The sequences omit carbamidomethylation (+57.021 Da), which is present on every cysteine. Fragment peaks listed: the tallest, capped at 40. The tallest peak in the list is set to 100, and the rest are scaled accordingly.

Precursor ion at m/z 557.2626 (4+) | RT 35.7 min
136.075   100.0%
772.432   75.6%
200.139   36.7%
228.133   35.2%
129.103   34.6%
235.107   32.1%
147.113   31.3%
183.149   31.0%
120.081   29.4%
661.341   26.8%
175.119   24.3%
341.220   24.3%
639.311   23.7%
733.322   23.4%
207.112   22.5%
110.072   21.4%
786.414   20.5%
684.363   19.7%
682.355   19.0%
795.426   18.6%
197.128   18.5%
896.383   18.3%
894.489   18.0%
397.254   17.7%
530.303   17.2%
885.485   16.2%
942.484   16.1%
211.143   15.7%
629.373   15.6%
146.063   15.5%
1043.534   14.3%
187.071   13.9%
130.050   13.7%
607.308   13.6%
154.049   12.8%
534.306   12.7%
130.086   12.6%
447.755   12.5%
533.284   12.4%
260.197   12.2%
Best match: YAAQSGEELSM[Oxidation]TFNFHHLK
Assignment confidence: 0.99
Modifications: oxidation on M11 | Calculated mass: 2225.0212 Da | Matched intensity: 43% | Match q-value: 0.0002 | Observed mass: 2225.021 Da | Order taken from the database: Y1-A2, A3-L9, S10-M11, N14-F15
Peak identities: immonium H (110.072), immonium F (120.081), y1-H2O (129.103), y1-NH3 (130.086), immonium Y (136.075), y1 (147.113), a2 (207.112), b2 (235.107), y2 (260.197), y3 (397.254), y4 (534.306), y10-CH4SO²⁺ (607.308), y10²⁺ (639.311), y6 (795.426), y7 (942.484), y8 (1043.534)

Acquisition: Protease: trypsin. MS2 spectra: HCD, acquired on Q Exactive.